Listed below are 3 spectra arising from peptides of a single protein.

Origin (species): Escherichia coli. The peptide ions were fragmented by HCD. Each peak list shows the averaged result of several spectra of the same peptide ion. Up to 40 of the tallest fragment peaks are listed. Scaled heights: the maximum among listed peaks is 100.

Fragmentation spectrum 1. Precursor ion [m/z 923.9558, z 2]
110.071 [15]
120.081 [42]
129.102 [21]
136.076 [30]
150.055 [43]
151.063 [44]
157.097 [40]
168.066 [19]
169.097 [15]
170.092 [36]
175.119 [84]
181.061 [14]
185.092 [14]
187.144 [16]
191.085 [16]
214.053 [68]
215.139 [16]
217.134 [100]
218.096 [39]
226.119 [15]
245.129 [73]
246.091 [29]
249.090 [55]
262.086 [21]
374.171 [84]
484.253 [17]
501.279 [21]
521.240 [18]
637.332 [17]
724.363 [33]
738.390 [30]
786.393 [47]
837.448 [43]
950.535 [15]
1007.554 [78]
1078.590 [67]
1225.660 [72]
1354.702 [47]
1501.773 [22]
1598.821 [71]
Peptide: TM[Oxidation]PFEFAGIISGLYER (0.99)
Marked peaks: 217.134 is internal PF-CO; 175.119 is y1+; 374.171 is internal PFE; 1007.554 is y9+; 245.129 is internal PF; 1225.660 is y11+; 1598.821 is y14+; 1078.590 is y10+; 249.090 is b2+; 1354.702 is y12+; 837.448 is y7+; 120.081 is imm. F; 724.363 is y6+; 136.076 is imm. Y; 1501.773 is y13+; 521.240 is internal PFEF; 637.332 is y5+; 950.535 is y8+; 185.092 is b2-CH4SO+

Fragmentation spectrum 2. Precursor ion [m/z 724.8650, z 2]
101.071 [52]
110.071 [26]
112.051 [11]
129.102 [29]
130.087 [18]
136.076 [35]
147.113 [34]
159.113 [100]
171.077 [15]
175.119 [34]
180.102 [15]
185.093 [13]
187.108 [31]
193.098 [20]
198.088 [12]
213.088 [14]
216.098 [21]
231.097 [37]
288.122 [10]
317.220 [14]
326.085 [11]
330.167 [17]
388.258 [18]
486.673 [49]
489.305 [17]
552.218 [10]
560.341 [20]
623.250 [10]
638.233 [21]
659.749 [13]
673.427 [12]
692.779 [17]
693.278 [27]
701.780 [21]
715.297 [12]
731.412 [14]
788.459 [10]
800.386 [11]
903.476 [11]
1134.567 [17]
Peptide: SVQSGSN[Deamidated]DIATAAVK (0.99)
Marked peaks: 159.113 is a2+; 101.071 is imm. Q; 147.113 is y1+; 187.108 is b2+; 129.102 is y1-H2O+; 560.341 is y6+; 130.087 is y1-NH3+; 388.258 is y4+; 1134.567 is y12+; 489.305 is y5+; 317.220 is y3+; 673.427 is y7+; 903.476 is y9+; 788.459 is y8+

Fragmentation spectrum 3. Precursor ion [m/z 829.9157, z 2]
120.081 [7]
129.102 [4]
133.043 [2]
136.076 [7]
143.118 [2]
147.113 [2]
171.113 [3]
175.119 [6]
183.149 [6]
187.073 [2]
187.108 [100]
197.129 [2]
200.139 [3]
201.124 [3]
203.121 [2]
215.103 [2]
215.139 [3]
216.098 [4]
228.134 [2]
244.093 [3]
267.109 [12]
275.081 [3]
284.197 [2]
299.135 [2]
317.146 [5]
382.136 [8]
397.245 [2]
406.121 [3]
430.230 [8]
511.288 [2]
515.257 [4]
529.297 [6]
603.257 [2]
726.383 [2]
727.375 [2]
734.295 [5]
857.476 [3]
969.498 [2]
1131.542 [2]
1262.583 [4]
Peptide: TSQLVSQIC[Carbamidomethyl]NMPIPA (0.99)
Marked peaks: 187.108 is y2+; 430.230 is b4+; 529.297 is b5+; 317.146 is b3+; 1262.583 is b11+; 216.098 is internal SQ; 406.121 is internal C[Carbamidomethyl]NM; 857.476 is b8+; 275.081 is internal C[Carbamidomethyl]N; 397.245 is y4+; 726.383 is b7-H2O+; 511.288 is b5-H2O+; 299.135 is b3-H2O+; 1131.542 is b10+; 133.043 is imm. C(cam)

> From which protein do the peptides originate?
2-isopropylmalate synthase (leuA, P09151).

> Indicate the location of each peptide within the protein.
TMPFEFAGIISGLYER (175-190), TSQLVSQICNMPIPA (269-283), SVQSGSNDIATAAVK (397-411).

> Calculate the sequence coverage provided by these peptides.
Coverage: 46 of 523 residues, 9%.